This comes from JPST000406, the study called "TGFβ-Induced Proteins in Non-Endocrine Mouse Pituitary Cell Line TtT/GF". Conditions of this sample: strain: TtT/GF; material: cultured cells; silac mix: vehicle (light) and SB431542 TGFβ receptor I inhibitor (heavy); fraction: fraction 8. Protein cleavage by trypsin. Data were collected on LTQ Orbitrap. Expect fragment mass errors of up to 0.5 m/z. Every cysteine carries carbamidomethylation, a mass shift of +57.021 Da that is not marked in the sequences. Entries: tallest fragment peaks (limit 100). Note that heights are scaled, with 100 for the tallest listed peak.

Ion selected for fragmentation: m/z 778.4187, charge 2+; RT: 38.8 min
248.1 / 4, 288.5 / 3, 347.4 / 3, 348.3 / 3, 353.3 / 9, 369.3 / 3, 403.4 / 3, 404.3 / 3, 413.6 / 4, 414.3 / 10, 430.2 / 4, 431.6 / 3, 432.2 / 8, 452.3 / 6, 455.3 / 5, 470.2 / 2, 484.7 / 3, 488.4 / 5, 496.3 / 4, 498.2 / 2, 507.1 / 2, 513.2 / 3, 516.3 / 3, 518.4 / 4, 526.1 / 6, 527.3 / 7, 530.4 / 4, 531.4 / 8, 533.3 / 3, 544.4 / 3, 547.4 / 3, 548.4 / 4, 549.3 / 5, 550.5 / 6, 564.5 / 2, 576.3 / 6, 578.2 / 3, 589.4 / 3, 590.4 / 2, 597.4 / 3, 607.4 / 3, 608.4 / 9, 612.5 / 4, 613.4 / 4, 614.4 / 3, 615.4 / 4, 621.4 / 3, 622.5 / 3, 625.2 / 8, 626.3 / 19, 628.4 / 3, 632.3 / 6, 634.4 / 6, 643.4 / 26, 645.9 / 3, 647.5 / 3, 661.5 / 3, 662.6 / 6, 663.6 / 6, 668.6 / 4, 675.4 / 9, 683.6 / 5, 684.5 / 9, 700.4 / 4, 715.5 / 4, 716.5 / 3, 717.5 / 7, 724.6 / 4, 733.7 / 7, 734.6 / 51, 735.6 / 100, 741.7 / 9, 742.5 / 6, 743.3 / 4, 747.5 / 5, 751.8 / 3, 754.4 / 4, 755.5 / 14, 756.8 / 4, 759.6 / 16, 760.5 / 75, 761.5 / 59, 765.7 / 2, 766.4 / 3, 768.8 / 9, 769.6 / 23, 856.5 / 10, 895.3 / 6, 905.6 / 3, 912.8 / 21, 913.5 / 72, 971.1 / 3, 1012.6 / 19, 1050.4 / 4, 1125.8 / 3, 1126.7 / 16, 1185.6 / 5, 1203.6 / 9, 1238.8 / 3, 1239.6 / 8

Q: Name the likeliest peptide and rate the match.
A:
1) TSQLNVGTSTDVSLK[+6.0201] (confidence 99%)

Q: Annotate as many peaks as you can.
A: 353.3 (y3), 430.2 (b4), 452.3 (y4), 516.3 (a5), 527.3 (b5-NH3), 544.4 (b5), 549.3 (y5-H2O), 615.4 (a6), 626.3 (b6-NH3), 643.4 (b6), 675.4 (y13-H2O++), 684.5 (y13++), 700.4 (b7), 755.5 (y7), 769.6 (prec-H2O++), 856.5 (y8), 913.5 (y9), 1012.6 (y10), 1126.7 (y11), 1185.6 (b12-H2O), 1203.6 (b12), 1239.6 (y12)

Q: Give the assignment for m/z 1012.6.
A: The ion observed at m/z 1012.6 is y10. It represents the last 10 residues (VGTSTDVSLK), charge 1+.

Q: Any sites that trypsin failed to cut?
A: None.